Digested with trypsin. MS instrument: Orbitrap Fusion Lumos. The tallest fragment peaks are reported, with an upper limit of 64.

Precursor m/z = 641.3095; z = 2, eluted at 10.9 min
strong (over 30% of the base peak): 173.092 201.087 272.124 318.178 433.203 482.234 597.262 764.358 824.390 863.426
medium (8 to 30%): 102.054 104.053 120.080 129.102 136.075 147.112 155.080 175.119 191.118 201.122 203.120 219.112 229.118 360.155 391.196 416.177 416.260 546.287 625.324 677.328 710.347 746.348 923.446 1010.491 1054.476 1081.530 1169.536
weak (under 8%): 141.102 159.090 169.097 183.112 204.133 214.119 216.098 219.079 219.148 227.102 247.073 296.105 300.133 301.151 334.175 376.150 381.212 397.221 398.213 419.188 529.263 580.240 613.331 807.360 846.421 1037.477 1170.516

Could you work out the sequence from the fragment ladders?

Charge 2+ and m/z 641.3095 put the neutral mass of the precursor at 1280.604 Da.

y series, reading in from the C-terminus, initial value water plus a proton (19.018):
y1 147.112: +128.094 = K
y2 204.133: +57.021 = G
y3 318.178: +114.045 = N
y4 433.203: +115.025 = D
y5 546.287: +113.084 = L/I
y6 677.328: +131.041 = M
y7 764.358: +87.030 = S
y8 863.426: +99.068 = V
y9 1010.491: +147.065 = F
y10 1081.530: +71.039 = A
Subtract the last y ion from the whole peptide (MH+): 200.08 = a gap, perhaps A + E

From a start of one proton (1.007), the b ions read from the N-terminal end:
b2 201.087: +200.080 = a gap, perhaps A + E
b3 272.124: +71.037 = A
b4 419.188: +147.064 = F

These singly charged ions give only part of the sequence: (200.080 Da)AFVSMLDNGK. Each L may be isoleucine.

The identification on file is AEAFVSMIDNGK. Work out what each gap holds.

200.080 = AE (calculated 200.080)
Total: 1280.607 Da calculated, 1280.604 Da from the precursor.

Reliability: confident
Ion assignments:
| m/z | ion |
|---|---|
| 764.358 | y7 |
| 201.087 | b2 |
| 272.124 | b3 |
| 863.426 | y8 |
| 173.092 | a2 |
| 433.203 | y4 |
| 318.178 | y3 |
| 229.118 | ID internal |
| 546.287 | y5 |
| 1081.530 | y10 |
| 120.080 | imm F |
| 104.053 | imm M |
| 1010.491 | y9 |
| 677.328 | y6 |
| 191.118 | AF-CO internal |
| 391.196 | a4 |
| 219.112 | AF internal |
| 360.155 | MID internal |
| 416.177 | y4-NH3 |
| 129.102 | y1-H2O |
| 746.348 | y7-H2O |
| 201.122 | ID-CO internal |
| 102.054 | imm E |
| 147.112 | y1 |
| 204.133 | y2 |
| 219.079 | SM internal |
| 419.188 | b4 |
| 334.175 | FVS internal |
| 301.151 | y3-NH3 |
| 529.263 | y5-NH3 |